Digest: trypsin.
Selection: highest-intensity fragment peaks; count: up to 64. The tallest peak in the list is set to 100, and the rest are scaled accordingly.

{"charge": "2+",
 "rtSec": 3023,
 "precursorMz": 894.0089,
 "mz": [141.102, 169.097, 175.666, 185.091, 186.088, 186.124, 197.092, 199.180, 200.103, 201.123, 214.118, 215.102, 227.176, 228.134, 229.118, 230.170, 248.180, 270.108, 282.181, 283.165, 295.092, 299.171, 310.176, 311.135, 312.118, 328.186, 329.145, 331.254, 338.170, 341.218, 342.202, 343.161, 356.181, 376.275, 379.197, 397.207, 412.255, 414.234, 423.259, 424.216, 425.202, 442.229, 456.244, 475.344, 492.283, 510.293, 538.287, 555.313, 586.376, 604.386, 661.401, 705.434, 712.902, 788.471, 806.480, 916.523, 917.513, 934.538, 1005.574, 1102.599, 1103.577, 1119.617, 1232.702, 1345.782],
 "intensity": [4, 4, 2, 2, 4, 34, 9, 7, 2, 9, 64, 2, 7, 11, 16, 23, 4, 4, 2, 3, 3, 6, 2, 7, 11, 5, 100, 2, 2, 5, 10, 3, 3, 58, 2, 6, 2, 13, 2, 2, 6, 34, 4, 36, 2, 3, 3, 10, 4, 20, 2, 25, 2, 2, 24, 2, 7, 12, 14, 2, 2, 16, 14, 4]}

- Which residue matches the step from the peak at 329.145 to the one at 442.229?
  Peak-to-peak difference 113.084; matches leucine or isoleucine (L/I), residue mass 113.084.

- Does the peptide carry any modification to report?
  Yes, the following: a TMT 6/10/11-plex tag on K14.

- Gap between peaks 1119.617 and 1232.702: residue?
  The difference is 113.085, which corresponds to leucine or isoleucine (L/I), residue mass 113.084.

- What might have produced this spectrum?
  NVDIILNAQTTEVK(+229.16), 99%

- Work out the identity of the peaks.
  [(186.09, "NA internal"), (186.12, "a2+"), (197.09, "b2-NH3+"), (199.18, "II-CO internal"), (200.10, "AQ internal"), (201.12, "DI-CO internal"), (214.12, "b2+"), (215.10, "VD internal"), (227.18, "II internal"), (228.13, "LN internal"), (229.12, "DI internal"), (230.17, "cleaved tag"), (299.17, "LNA internal"), (311.14, "b3-H2O+"), (312.12, "b3-NH3+"), (328.19, "VDI internal"), (329.15, "b3+"), (341.22, "ILN internal"), (342.20, "DII internal"), (376.28, "y1+"), (412.26, "ILNA internal"), (414.23, "a4+"), (424.22, "b4-H2O+"), (425.20, "b4-NH3+"), (442.23, "b4+"), (475.34, "y2+"), (538.29, "b5-NH3+"), (555.31, "b5+"), (586.38, "y3-H2O+"), (604.39, "y3+"), (705.43, "y4+"), (788.47, "y5-H2O+"), (806.48, "y5+"), (916.52, "y6-H2O+"), (917.51, "y6-NH3+"), (934.54, "y6+"), (1005.57, "y7+"), (1102.60, "y8-NH3+"), (1119.62, "y8+"), (1232.70, "y9+"), (1345.78, "y10+")]

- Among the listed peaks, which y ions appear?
  y1, y2, y3, y4, y5, y6, y7, y8, y9 and y10.

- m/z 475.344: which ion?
  At m/z 475.344 the ion is y2+, which denotes the last 2 residues (VK), charge 1+.